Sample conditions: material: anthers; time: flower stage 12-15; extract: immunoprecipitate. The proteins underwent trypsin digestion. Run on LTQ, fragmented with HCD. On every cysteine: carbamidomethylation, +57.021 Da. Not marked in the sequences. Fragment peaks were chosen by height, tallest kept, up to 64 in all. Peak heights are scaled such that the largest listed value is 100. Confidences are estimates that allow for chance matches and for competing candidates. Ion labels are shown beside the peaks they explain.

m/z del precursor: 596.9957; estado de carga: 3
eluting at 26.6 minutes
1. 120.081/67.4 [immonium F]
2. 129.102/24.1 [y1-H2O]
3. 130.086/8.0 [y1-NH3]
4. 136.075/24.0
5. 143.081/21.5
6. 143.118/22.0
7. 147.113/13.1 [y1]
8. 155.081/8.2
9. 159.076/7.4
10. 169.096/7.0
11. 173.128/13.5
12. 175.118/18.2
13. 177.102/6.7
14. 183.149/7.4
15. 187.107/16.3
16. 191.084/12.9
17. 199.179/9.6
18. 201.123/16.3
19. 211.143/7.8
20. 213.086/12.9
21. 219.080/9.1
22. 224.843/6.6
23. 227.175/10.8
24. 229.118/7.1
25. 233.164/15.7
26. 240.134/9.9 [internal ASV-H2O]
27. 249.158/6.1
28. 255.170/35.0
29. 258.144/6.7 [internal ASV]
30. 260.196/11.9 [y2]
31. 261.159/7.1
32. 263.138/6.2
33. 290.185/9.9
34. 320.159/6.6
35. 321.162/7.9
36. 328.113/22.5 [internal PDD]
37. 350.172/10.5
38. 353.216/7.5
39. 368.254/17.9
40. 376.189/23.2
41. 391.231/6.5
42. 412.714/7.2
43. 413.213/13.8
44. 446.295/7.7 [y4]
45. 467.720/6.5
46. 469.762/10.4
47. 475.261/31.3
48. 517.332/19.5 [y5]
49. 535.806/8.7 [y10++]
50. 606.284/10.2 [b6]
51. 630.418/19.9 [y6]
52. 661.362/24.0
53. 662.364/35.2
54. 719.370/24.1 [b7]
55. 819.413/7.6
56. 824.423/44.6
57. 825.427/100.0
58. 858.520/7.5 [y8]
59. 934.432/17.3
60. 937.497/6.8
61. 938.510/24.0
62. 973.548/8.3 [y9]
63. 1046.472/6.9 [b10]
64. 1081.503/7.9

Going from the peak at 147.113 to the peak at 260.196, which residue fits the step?
The difference is 113.083, which corresponds to leucine or isoleucine (L/I), residue mass 113.084.

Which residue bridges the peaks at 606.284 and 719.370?
Observed difference: 113.086. Matching residue: leucine or isoleucine (L/I). Residue mass: 113.084.

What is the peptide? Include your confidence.
GGFKDTLPDDLLASVLK
Posterior probability: 0.99

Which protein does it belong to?
3-ketoacyl-CoA thiolase 5, peroxisomal (KAT5, Q570C8), residues 67 to 83; the same sequence is also encoded elsewhere (other genes: 3).

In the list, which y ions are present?
y1, y2, y4, y5, y6, y8, y9 and y10.